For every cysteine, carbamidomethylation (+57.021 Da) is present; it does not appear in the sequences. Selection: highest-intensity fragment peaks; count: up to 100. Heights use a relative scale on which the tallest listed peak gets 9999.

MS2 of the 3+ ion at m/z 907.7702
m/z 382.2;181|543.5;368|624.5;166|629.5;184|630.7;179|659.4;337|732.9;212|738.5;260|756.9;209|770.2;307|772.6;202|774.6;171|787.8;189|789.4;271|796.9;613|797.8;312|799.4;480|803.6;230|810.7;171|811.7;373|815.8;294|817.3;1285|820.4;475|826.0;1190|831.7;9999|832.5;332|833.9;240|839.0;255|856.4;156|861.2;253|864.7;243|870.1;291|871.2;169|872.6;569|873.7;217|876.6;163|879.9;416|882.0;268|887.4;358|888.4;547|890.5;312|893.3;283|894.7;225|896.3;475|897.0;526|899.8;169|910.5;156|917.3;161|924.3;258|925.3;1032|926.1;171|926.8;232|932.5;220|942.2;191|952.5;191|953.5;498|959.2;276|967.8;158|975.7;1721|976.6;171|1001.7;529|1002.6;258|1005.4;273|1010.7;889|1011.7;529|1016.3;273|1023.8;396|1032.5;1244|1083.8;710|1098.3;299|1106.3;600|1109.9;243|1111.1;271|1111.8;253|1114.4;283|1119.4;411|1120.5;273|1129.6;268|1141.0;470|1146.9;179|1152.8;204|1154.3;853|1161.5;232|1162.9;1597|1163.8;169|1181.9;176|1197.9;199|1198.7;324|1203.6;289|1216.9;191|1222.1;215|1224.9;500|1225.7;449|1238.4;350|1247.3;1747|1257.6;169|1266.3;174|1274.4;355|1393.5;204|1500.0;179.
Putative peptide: no confident match

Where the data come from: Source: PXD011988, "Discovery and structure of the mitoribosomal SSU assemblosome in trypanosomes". Sampled organism(s): Trypanosoma brucei brucei TREU927. Reduction (TCEP), alkylation (iodoacetamide), Lys-C and trypsin digestion, Sep-Pak tC18 cleanup; LC-MS/MS on LTQ Orbitrap Elite, 120,000 resolution MS1, ion trap fragmentation. Sample details: strain: TREU927; material: affinity-purified mitoribosomal small subunit assembly intermediate. Digestion: trypsin. The measurements were made on LTQ Orbitrap Elite. Low-resolution MS/MS; allow 0.5 m/z on fragment masses.